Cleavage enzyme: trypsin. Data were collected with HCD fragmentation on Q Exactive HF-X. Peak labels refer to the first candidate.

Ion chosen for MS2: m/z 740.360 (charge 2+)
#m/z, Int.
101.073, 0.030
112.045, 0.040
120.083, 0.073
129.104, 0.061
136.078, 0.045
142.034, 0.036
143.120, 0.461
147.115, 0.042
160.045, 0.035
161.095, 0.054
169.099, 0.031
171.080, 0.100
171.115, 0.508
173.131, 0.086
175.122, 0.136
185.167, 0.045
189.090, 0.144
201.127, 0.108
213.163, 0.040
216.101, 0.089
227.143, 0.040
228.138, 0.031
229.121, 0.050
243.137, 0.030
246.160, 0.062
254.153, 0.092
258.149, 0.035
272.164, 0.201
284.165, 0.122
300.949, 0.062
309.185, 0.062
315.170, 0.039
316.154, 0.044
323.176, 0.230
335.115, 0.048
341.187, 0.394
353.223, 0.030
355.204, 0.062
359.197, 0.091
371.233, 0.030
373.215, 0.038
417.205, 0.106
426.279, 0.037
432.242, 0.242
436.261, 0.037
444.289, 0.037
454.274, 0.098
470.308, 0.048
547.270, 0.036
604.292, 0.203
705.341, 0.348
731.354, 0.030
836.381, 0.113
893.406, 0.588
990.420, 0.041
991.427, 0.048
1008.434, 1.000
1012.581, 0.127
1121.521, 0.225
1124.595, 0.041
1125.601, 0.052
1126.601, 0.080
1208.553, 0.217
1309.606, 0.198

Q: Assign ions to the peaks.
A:
175.122: y1
246.160: y2
432.242: y3
547.270: y4
604.292: y5
705.341: y6
836.381: y7
893.406: y8
1008.434: y9
1121.521: y10
1208.553: y11
1309.606: y12
171.115: b2
272.164: b3
359.197: b4
990.420: y9-H2O
254.153: b3-H2O
341.187: b4-H2O
454.274: b5-H2O
143.120: a2
731.354: prec-H2O++
161.095: internal TS-CO
171.080: internal TS-H2O
173.131: internal VT-CO
189.090: internal TS
201.127: internal VT
229.121: internal ID
316.154: internal SID
417.205: internal TSID
991.427: y9-H2O isotope

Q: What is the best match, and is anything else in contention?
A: AVTSIDGMTGDWAR, 99%

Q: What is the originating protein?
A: GMP synthase [glutamine-hydrolyzing] (guaA, A0A1D2LS55, Brochothrix thermosphacta), residues 460 to 473.

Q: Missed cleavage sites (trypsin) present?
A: No site was missed.

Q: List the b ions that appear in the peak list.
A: b2, b3 and b4.

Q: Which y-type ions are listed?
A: y1, y2, y3, y4, y5, y6, y7, y8, y9, y10, y11 and y12.